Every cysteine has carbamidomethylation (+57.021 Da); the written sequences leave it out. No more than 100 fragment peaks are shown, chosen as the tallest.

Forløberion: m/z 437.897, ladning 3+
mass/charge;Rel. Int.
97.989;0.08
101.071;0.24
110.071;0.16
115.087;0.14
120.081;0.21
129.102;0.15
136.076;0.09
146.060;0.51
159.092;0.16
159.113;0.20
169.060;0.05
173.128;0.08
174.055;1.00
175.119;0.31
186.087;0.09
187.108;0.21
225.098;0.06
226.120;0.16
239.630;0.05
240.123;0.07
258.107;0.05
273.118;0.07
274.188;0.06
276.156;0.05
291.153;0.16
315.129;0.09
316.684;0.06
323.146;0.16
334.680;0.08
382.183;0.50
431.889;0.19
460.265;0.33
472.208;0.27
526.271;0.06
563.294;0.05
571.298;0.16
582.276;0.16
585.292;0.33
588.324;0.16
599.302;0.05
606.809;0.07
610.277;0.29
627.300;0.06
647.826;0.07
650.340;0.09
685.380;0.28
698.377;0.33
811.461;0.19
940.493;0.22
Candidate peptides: {"VSGQELLIHCR": 0.90}
Mods: only the fixed ones
Formula: C55H94N18O17S
Theoretical neutral mass: 1310.6765 Da
Species: Caenorhabditis elegans
Observed mass: 1310.669 Da
Ion assignments:
101.07,immonium Q
110.07,immonium H
159.11,a2
175.12,y1
187.11,b2
226.12,b3-H2O
273.12,internal-SGQ
315.13,internal-GQE
472.21,y3
526.27,y8-NH3^2
563.29,y9^2
585.29,y4
606.81,y10^2
698.38,y5
811.46,y6
940.49,y7
Probably co-isolated: QNRPMPQWVR [z=3] - y2 274.19, y3 460.27, y4 588.32, b5 627.30, y5 685.38

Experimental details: This sample is of Caenorhabditis elegans origin. Digestion of the proteins employed trypsin. Spectra were recorded on Q Exactive HF using HCD fragmentation.